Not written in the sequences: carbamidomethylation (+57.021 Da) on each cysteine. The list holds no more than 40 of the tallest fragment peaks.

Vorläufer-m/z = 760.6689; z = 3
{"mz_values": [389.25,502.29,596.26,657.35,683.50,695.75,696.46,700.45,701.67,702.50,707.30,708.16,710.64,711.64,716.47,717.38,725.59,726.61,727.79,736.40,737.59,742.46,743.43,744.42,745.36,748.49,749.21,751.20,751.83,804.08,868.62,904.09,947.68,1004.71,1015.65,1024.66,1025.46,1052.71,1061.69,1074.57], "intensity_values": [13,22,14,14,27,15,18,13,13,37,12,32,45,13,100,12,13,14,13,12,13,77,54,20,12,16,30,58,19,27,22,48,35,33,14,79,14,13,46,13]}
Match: SANNSAESEAKPESKQEMEVD
Estimated confidence: 99%
Matched intensity: 46%
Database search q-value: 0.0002
Observed mass: 2278.985 Da
Matched peaks: 596.26 y10²⁺; 683.50 b19³⁺; 695.75 y12²⁺; 701.67 b14²⁺; 708.16 y19³⁺; 716.47 b20³⁺; 804.08 y14²⁺; 868.62 y15²⁺; 904.09 y16²⁺; 947.68 y17²⁺; 1004.71 y18²⁺; 1015.65 b19-H2O²⁺; 1024.66 b19²⁺; 1061.69 y19²⁺

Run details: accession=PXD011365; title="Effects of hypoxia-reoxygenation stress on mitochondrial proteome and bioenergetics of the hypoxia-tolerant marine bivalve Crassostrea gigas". The biological source of the sample is Magallana gigas. The sample: material: gill mitochondria; extract: phosphoprotein-enriched mitochondrial proteins. Proteolysis: trypsin. MS2 resolution: low (0.5 m/z tolerance).